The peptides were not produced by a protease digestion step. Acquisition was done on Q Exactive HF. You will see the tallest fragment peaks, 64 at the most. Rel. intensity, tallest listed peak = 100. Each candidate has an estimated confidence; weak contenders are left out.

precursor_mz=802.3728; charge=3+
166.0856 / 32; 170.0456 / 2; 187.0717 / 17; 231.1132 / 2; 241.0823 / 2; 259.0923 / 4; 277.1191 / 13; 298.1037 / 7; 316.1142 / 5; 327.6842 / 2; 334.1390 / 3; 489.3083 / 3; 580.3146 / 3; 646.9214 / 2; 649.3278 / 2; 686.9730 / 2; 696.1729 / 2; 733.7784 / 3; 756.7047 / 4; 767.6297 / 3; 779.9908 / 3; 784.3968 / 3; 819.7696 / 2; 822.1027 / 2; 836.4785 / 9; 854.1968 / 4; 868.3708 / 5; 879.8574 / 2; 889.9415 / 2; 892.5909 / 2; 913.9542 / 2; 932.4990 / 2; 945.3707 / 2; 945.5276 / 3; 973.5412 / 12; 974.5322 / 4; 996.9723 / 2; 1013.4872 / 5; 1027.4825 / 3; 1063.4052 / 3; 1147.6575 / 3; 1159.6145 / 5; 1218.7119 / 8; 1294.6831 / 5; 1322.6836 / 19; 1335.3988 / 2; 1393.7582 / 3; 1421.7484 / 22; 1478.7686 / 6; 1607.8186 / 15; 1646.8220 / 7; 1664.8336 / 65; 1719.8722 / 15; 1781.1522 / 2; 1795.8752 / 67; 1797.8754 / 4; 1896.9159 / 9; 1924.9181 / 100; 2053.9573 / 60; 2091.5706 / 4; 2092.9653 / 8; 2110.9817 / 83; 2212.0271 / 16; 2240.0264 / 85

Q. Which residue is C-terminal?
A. It is phenylalanine (F).

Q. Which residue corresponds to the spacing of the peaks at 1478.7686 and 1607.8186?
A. A gap of 129.0500 fits glutamate (E), residue mass 129.0426.

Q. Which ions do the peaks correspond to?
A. {"y1": 166.0856, "b7": 836.4785, "b8": 973.5412, "b9": 1159.6145, "b9²⁺": 580.3146, "b10": 1322.6836, "b11": 1421.7484, "b12": 1478.7686, "b13": 1607.8186, "b14": 1664.8336, "b15": 1795.8752, "b16": 1924.9181, "b17": 2053.9573, "b17²⁺": 1027.4825, "b18": 2110.9817, "b19": 2240.0264, "y2-H2O": 277.1191, "y3-H2O": 334.1390, "b14-H2O": 1646.8220, "b18-H2O": 2092.9653, "a10": 1294.6831, "a11": 1393.7582, "a16": 1896.9159, "a19": 2212.0271, "GE internal": 187.0717, "EE-H2O internal": 241.0823, "EE internal": 259.0923, "EEG-H2O internal": 298.1037, "EEG internal": 316.1142}

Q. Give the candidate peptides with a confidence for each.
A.
1. YAKRAFVHWYVGEGMEEGEF | 99%

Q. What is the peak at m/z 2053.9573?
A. The ion at m/z 2053.9573 is b17, corresponding to the first 17 residues (YAKRAFVHWYVGEGMEE), charge 1+.

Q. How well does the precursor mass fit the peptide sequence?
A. Error in ppm: +0.8 (calculated m/z 802.3722).

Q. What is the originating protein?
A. Tubulin alpha-1A chain (TUBA1A, Q71U36), residues 399 to 418 (not unique: other genes encoding it, 5).